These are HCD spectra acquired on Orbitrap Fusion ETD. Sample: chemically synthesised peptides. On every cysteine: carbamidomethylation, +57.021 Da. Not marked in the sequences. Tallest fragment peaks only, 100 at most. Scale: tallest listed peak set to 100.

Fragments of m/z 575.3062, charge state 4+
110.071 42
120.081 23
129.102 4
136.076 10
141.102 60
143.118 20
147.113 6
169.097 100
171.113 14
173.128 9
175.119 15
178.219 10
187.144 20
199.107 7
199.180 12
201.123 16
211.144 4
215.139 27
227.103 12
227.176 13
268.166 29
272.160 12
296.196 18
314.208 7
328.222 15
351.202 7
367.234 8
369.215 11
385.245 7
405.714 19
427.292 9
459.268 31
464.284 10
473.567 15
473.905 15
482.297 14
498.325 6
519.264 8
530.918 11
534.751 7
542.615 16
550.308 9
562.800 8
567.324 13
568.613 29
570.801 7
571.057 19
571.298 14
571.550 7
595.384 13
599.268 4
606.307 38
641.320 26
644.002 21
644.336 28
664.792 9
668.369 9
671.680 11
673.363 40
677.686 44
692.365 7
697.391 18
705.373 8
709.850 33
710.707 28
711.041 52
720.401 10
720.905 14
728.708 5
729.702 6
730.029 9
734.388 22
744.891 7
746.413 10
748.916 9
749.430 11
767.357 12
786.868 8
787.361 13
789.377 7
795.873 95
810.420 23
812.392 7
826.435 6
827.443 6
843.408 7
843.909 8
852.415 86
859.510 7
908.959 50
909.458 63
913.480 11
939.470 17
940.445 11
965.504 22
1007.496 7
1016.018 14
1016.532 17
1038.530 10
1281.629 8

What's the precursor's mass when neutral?
Multiplying (m/z − 1.00728) by 4 gives a neutral mass of 2297.196 Da.

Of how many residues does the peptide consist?
21 residues.

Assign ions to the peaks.
175.119 (y1 +R), 459.268 (y4 +NGI), 673.363 (y6 +VD), 810.420 (y7 +H), 405.714 (y7^2), 939.470 (y8 +E), 1038.530 (y9 +V), 1281.629 (y11 +GW), 641.320 (y11^2), 709.850 (y12^2 +H), 473.567 (y12^3), 767.357 (y13^2 +D), 795.873 (y14^2 +G), 530.918 (y14^3), 852.415 (y15^2 +L), 568.613 (y15^3), 908.959 (y16^2 +L), 606.307 (y16^3), 965.504 (y17^2 +L), 644.002 (y17^3), 1016.018 (y18^2 +T), 677.686 (y18^3), 710.707 (y19^3 +V), 734.388 (y20^3 +A), 169.097 (b2 +PA), 268.166 (b3 +V), 369.215 (b4 +T), 482.297 (b5 +L), 595.384 (b6 +L), 744.891 (b14^2), 542.615 (b15^3 +H), 786.868 (y14-H2O^2), 787.361 (y14-NH3^2), 843.408 (y15-H2O^2), 843.909 (y15-NH3^2), 351.202 (b4-H2O), 464.284 (b5-H2O), 141.102 (a2), 570.801 (precursor-H2O^4), 143.118 (int. AV-CO), 171.113 (int. AV), 173.128 (int. VT-CO), 187.144 (int. TL-CO), 199.180 (int. LL-CO), 201.123 (int. VT), 215.139 (int. TL), 227.176 (int. LL), 272.160 (int. AVT), 296.196 (int. VTL-H2O), 314.208 (int. VTL), 328.222 (int. TLL), 385.245 (int. AVTL), 427.292 (int. VTLL), 110.071 (imm. H), 473.905 (y12^3 iso1), 644.336 (y17^3 iso1), 711.041 (y19^3 iso1), 909.458 (y16^2 iso1), 1016.532 (y18^2 iso1)

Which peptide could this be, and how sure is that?
PAVTLLLGDHGWVEHVDNGIR
Confidence in the match: 99%

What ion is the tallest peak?
The peak at m/z 169.097 is the ion b2, which here means the first 2 residues (PA), charge 1+.

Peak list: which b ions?
b2, b3, b4, b5, b6, b14 and b15.

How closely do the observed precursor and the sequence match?
Error +1.8 ppm vs. calculated m/z 575.3052.